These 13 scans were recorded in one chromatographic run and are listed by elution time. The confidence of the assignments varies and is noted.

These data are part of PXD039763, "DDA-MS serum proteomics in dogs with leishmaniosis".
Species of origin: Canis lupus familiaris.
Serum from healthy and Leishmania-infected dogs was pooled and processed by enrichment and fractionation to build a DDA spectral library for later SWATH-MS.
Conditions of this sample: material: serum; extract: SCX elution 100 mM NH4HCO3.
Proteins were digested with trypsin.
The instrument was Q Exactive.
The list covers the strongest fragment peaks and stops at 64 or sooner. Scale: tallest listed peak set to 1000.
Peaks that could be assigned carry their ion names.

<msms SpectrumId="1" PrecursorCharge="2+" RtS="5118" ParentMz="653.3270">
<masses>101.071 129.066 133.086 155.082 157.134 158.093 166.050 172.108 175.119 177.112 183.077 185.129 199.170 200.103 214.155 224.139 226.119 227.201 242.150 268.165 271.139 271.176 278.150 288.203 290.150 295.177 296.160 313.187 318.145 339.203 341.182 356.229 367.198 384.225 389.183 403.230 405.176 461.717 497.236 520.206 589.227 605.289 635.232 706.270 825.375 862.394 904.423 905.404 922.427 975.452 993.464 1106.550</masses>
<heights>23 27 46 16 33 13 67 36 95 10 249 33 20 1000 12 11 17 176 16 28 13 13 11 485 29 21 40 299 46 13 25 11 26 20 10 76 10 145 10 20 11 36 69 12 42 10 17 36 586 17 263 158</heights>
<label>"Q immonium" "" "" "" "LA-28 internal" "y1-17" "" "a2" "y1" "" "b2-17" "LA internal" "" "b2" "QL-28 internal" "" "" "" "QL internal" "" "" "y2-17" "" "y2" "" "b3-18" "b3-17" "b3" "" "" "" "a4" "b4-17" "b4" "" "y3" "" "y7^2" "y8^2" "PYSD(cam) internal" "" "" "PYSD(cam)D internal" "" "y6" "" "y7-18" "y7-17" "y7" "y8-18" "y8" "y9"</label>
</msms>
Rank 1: AQLAPYSD(cam)DLR (prob. 45%)
Observed mass: 1304.639 Da

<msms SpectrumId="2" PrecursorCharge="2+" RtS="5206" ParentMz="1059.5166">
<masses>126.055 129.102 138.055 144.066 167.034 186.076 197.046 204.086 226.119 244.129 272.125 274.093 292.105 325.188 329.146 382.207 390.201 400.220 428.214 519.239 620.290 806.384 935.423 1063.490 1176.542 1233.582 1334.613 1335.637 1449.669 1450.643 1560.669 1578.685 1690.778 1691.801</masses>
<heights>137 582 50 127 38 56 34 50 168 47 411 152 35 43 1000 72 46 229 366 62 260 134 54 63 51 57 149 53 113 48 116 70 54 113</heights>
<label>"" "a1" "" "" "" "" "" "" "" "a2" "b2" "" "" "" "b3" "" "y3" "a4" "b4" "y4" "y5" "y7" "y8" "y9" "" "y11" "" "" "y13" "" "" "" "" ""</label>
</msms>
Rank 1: (cam)-VDGVIQDTGIQESVTEQDK (prob. 70%)
Observed mass: 2117.019 Da

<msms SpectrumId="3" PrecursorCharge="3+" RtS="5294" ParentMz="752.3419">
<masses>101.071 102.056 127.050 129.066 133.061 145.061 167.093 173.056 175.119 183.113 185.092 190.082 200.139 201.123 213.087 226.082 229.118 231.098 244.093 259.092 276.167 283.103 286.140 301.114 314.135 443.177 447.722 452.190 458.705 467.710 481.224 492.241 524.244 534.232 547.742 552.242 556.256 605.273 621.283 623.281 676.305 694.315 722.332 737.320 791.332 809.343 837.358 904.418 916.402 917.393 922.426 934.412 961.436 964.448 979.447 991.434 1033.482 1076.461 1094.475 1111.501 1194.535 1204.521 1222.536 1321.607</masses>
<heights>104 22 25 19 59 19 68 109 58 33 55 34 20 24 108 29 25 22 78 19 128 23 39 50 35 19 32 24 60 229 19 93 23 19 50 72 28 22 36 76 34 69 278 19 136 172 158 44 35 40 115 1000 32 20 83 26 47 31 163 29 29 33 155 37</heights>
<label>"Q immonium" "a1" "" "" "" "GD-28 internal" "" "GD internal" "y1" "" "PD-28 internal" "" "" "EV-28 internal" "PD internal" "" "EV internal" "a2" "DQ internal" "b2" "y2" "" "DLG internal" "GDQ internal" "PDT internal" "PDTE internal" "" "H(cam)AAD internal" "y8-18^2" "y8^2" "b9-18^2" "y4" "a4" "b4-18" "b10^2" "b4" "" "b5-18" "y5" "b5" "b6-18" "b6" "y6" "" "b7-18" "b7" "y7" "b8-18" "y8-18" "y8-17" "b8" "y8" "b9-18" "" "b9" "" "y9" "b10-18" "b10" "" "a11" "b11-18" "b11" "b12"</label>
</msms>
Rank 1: EEVH(cam)AADLGDQVPDTESETR (prob. 70%)
Observed mass: 2254.004 Da

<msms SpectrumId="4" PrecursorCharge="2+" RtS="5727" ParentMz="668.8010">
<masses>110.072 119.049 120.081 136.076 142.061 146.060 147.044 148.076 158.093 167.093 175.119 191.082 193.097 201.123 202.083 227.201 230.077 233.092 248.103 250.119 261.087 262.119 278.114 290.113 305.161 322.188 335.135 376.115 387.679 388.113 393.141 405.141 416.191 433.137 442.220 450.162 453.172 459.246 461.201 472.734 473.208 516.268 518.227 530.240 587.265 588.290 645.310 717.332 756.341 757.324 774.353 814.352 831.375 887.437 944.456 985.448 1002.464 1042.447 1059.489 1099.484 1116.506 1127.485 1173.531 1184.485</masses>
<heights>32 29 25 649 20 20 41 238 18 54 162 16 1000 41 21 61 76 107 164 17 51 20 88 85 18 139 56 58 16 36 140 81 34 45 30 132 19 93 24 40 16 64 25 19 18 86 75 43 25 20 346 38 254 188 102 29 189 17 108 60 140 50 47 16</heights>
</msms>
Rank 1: no confident match
Observed mass: 1335.587 Da

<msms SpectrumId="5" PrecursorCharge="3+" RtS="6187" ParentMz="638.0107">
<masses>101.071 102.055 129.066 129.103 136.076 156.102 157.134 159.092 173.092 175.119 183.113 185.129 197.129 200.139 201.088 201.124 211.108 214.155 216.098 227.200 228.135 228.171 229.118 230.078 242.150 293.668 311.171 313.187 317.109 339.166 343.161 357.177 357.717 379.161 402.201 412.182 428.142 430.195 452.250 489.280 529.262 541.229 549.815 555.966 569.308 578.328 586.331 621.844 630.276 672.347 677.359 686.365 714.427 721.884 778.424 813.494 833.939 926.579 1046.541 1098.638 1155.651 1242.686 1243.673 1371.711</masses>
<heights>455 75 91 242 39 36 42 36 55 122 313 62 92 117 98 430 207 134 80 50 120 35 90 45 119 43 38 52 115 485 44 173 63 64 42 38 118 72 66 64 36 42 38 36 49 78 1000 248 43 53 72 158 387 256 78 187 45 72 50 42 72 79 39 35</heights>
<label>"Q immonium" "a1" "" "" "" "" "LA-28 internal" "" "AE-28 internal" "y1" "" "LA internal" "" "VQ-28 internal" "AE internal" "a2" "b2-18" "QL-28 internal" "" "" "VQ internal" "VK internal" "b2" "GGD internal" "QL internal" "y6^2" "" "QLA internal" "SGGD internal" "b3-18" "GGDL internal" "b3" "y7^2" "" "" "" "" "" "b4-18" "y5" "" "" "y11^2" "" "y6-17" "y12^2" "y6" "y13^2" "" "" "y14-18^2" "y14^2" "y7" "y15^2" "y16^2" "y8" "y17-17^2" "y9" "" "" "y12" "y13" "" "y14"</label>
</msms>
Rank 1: EVQLAESGGDLVKPGGSLR (prob. 75%)
Observed mass: 1911.010 Da

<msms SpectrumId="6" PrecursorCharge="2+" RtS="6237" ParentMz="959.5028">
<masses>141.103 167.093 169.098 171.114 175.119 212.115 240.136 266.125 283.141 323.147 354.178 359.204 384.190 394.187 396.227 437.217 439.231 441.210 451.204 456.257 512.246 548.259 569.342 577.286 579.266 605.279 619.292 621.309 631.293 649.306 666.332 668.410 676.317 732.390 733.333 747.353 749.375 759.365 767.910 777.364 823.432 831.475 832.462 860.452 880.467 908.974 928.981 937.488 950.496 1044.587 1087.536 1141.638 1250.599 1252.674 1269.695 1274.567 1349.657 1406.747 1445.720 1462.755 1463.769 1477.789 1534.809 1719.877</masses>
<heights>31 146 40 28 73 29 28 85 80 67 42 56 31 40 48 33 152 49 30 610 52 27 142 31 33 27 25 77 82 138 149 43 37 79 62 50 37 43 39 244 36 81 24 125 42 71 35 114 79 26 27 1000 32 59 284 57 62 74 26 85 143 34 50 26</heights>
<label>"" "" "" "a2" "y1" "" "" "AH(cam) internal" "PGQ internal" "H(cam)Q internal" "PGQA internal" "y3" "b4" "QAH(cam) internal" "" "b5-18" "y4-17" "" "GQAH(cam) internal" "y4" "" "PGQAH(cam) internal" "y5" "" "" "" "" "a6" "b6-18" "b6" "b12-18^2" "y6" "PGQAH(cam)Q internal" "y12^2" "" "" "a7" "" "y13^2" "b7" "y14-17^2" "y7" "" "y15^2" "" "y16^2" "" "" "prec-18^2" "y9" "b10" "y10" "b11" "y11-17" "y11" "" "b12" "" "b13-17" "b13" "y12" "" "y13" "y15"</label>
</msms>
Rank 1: TPGQAH(cam)QPNVYVLPPSR (prob. 75%)
Observed mass: 1916.991 Da

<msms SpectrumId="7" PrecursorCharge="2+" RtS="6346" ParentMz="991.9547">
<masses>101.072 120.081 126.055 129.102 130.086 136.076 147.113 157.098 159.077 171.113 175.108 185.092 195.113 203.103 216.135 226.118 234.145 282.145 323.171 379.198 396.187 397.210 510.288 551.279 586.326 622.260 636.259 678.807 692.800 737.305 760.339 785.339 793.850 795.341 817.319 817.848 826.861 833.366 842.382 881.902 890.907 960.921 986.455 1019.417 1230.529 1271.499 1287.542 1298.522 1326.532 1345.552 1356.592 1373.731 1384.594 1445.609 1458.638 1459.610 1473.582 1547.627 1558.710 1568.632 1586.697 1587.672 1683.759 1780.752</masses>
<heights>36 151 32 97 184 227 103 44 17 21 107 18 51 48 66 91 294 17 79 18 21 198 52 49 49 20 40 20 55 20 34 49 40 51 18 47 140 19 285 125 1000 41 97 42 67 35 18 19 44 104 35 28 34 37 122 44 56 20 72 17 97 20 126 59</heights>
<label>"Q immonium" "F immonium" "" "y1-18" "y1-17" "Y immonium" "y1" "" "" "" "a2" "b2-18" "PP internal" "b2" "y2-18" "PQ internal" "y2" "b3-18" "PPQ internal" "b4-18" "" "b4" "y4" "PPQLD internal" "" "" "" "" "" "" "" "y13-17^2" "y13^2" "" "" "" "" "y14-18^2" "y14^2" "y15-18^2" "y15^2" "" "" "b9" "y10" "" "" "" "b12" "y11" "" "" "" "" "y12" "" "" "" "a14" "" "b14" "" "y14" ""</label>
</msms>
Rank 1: TTPPQLDEDGSYFLYSK with a sodium ion in place of a proton (+21.982 Da) (unlocalised) (prob. 90%)
Observed mass: 1981.895 Da

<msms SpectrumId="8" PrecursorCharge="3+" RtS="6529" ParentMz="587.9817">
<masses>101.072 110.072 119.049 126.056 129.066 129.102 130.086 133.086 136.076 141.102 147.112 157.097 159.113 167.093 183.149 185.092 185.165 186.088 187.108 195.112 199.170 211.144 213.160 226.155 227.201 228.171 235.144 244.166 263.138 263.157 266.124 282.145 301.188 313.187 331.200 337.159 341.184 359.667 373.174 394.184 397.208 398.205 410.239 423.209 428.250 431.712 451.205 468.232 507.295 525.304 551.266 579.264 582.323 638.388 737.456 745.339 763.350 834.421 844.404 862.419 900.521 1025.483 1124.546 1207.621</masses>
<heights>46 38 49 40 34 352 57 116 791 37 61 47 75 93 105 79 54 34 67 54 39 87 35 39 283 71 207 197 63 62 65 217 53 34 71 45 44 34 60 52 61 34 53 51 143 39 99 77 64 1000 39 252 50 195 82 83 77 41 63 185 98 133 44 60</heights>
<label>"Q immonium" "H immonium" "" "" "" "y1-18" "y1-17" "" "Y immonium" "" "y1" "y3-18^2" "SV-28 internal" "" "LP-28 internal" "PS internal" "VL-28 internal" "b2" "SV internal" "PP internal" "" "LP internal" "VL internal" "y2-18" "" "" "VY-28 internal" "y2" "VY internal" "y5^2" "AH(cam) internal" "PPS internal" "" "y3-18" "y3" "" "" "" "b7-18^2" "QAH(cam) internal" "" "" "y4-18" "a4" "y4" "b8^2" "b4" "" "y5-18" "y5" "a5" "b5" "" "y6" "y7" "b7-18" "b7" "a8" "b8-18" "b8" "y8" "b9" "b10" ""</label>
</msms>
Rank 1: GQAH(cam)QPSVYVLPPSPK (prob. 65%) / (cam)-GQAHQPSVYVLPPSPK (prob. 5%)
The peaks do not settle the modification site.
Observed mass: 1760.923 Da

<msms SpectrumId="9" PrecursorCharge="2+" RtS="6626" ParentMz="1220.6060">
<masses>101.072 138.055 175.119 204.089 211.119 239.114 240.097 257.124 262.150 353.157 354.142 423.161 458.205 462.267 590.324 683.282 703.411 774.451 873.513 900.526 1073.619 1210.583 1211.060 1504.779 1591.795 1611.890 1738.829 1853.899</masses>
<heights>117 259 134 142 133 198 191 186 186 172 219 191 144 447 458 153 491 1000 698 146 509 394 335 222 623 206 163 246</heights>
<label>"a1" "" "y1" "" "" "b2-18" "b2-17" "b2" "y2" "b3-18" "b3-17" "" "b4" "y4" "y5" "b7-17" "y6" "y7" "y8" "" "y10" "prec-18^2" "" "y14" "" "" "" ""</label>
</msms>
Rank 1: QQNSQGGFSSTQDTVVALQSLSR picked at isotope +2 (prob. 99%)
Bond coverage: 11 of 22 | From protein: Alpha-2-macroglobulin (A2M, A0A8C0PDB0) | Location: 1242-1264 | Observed mass: 2439.197 Da (M+2 peak)

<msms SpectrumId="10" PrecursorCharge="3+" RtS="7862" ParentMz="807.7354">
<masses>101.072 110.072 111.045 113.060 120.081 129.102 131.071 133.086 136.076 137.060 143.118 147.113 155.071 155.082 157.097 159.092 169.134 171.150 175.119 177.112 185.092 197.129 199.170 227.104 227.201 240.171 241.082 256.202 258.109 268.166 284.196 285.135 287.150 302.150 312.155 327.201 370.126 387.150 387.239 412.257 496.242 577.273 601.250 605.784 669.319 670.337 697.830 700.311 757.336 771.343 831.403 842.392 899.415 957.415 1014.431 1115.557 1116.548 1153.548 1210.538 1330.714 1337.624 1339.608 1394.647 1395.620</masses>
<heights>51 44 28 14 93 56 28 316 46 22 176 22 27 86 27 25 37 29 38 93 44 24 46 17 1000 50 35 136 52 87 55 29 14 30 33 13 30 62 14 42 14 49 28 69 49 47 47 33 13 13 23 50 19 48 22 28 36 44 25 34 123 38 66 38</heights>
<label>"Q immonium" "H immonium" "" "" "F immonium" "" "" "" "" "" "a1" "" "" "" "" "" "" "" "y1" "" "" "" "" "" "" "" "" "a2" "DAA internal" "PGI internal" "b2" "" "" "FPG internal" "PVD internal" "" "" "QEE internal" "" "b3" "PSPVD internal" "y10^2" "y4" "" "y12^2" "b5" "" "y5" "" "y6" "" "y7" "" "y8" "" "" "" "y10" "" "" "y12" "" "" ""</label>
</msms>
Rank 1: (cam)-LLQEEFPGIPSPVDAAVEC(cam)HR (prob. 70%)
Observed mass: 2420.184 Da

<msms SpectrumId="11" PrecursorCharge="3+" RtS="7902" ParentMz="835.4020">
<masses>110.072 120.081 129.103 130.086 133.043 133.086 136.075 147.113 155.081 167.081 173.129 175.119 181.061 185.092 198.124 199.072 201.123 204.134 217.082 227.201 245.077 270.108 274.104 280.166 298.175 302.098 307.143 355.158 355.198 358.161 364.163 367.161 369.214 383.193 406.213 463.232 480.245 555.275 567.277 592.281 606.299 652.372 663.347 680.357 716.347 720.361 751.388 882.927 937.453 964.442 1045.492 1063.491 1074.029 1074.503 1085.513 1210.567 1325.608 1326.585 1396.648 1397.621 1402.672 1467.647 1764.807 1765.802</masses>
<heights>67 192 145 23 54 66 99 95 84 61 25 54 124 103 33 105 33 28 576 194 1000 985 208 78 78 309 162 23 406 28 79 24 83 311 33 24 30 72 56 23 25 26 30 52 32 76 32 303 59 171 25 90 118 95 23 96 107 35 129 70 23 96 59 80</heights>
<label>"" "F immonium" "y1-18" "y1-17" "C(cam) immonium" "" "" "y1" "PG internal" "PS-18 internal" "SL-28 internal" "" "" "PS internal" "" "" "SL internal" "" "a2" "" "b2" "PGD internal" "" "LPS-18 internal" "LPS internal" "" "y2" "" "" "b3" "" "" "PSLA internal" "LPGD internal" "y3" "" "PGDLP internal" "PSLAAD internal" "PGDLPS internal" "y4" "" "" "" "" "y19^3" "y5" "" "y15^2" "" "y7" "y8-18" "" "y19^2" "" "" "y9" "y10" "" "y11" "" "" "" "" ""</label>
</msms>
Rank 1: DELPGDLPSLAADFVEDKE(cam)VC(cam)K (prob. 50%) / DELPGDLPSLAADFVE(cam)DKEVC(cam)K (prob. 10%) / DELPGDLPSLAADFVED(cam)KEVC(cam)K (prob. 5%)
The peaks do not settle the modification site.
Observed mass: 2503.184 Da

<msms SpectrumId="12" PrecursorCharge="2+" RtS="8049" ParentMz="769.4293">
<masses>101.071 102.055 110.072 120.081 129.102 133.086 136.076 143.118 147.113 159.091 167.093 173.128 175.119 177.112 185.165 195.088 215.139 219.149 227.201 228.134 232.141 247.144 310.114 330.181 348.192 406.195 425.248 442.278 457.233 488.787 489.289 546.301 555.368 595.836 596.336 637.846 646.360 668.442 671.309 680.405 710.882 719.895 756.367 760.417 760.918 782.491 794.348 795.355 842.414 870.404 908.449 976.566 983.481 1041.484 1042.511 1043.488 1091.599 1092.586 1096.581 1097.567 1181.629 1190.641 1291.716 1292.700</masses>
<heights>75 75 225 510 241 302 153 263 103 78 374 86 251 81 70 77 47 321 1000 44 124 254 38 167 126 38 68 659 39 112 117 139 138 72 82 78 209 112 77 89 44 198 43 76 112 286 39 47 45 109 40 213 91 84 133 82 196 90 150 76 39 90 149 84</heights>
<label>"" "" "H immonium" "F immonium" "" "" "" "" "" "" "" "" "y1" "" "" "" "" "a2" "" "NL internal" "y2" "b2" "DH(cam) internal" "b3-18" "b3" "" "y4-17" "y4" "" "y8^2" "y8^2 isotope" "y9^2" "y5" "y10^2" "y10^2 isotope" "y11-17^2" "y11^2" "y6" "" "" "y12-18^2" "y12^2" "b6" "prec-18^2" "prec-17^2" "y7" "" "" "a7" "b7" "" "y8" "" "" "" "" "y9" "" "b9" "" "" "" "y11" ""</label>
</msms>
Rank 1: VFTVDH(cam)NLLPIGR (prob. 75%)
Observed mass: 1536.844 Da

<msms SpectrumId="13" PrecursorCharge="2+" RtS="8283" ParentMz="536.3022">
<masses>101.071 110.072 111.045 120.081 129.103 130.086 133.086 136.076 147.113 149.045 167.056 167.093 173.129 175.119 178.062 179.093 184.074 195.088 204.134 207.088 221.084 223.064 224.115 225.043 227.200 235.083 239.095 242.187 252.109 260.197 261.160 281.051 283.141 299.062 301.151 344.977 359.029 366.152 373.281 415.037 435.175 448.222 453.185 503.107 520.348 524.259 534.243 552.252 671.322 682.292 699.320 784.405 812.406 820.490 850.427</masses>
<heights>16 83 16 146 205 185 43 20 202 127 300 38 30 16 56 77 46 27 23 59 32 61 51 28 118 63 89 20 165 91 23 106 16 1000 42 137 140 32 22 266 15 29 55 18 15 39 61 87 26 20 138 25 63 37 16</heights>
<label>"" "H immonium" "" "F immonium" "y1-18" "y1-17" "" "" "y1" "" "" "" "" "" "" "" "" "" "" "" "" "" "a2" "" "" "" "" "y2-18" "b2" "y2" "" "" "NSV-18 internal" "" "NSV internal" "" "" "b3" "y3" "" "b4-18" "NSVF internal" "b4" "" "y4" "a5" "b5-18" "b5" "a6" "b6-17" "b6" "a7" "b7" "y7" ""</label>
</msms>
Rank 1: (cam)-GHNSVFLLK (prob. 50%) / GH(cam)NSVFLLK (prob. 20%)
The peaks do not settle the modification site.
Observed mass: 1070.590 Da